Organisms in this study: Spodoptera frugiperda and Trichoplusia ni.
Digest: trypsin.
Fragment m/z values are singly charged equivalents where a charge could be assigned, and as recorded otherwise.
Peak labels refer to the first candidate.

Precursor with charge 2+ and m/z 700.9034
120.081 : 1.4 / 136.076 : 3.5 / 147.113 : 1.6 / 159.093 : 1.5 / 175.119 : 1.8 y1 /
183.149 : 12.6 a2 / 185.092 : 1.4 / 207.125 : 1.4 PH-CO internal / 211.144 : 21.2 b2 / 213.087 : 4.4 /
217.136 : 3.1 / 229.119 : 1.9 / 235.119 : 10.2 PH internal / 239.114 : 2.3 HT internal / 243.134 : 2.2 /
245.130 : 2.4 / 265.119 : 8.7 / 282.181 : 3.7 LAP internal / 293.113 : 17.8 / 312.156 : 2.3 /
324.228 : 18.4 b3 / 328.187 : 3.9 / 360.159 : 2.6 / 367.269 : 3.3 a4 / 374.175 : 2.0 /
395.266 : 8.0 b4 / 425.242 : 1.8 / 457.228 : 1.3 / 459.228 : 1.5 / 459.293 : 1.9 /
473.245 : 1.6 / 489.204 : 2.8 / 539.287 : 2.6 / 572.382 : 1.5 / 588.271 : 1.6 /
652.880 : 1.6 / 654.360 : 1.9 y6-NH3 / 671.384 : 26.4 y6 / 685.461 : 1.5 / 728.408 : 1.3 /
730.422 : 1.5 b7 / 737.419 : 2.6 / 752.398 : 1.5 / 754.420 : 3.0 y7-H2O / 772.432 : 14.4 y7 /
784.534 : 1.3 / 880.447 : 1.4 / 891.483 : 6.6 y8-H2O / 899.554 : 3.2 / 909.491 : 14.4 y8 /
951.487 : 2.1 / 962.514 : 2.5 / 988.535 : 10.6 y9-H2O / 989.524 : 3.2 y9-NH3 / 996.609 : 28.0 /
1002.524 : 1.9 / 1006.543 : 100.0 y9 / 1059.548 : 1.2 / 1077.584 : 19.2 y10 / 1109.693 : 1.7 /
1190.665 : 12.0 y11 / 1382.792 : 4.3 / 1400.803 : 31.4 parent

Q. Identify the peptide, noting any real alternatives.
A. PLLAPHTPASQLR
Match probability: 99%
Next best: none in contention

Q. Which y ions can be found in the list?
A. y1, y6, y7, y8, y9, y10 and y11.

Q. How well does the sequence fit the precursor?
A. Computed m/z 700.9041, giving -1.0 ppm error.